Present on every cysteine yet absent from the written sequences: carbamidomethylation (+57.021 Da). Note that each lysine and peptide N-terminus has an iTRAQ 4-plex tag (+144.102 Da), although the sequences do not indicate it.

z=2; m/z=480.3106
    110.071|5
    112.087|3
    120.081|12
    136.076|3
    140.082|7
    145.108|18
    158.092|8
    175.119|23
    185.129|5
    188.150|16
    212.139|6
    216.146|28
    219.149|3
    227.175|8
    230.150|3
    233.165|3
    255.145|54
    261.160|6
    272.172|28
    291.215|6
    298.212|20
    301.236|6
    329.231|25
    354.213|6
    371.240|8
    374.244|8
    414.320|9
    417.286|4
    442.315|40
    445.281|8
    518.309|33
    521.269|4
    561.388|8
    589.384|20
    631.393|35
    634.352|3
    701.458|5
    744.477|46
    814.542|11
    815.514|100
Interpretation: ALLFVPR
Confidence: near certain
Not ruled out: none found
Formula: C44[13C]3H78N11[15N]O9; Monoisotopic mass: 958.6086 Da; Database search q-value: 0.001; Protein match: Heat shock protein HSP 90-alpha (Hsp90aa1, P07901); Position in protein: 340-346
Marked peaks:
immonium R-NH3	112.087
immonium F	120.081
intact tag	145.108
y1-NH3	158.092
y1	175.119
a1	188.150
b1	216.146
int. LL	227.175
int. LF-CO	233.165
y2-NH3	255.145
int. LF	261.160
y2	272.172
a2	301.236
b2	329.231
y3-NH3	354.213
y3	371.240
int. LLF	374.244
a3	414.320
b3	442.315
y4	518.309
a4	561.388
b4	589.384
y5	631.393
y6	744.477

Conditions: Species sampled: Mus musculus. Conditions of this sample: material: sperm; itraq mix: Cmtm4 knockout and wild type. Proteins were subjected to digestion with trypsin. Instrument | Q Exactive.